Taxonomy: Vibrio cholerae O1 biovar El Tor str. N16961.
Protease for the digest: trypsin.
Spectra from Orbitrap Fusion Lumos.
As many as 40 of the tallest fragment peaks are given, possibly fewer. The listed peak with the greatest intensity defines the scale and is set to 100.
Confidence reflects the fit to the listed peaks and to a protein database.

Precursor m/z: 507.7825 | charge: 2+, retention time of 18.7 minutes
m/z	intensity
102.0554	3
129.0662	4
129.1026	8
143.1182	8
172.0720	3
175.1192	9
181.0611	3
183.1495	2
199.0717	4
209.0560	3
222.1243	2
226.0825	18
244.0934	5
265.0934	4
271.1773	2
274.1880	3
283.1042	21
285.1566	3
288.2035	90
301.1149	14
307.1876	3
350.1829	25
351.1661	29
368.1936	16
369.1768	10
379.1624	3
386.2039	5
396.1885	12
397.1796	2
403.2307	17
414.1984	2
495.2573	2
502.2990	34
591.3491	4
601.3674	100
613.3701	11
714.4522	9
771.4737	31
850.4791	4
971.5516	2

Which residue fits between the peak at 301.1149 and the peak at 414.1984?
The spacing of 113.0835 matches leucine or isoleucine (L/I), whose residue mass is 113.0841.

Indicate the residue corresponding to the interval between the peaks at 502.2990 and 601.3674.
The gap comes to 99.0684. The residue that fits is valine (V), residue mass 99.0684.

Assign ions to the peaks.
y1 +R: 175.12
y2 +I: 288.20
y3 +D: 403.23
y4 +V: 502.30
y5 +V: 601.37
y6 +I: 714.45
y7 +G: 771.47
b2 +EN: 244.09
b3 +G: 301.11
b4 +I: 414.20
y2-17: 271.18
y3-17: 386.20
b2-18: 226.08
b3-18: 283.10
b4-18: 396.19
b5-18: 495.26
a1: 102.06
int. NG: 172.07
int. NGI: 285.16

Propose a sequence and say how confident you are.
ENGIVVDIR
Match probability: 0.99

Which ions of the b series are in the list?
b2, b3 and b4.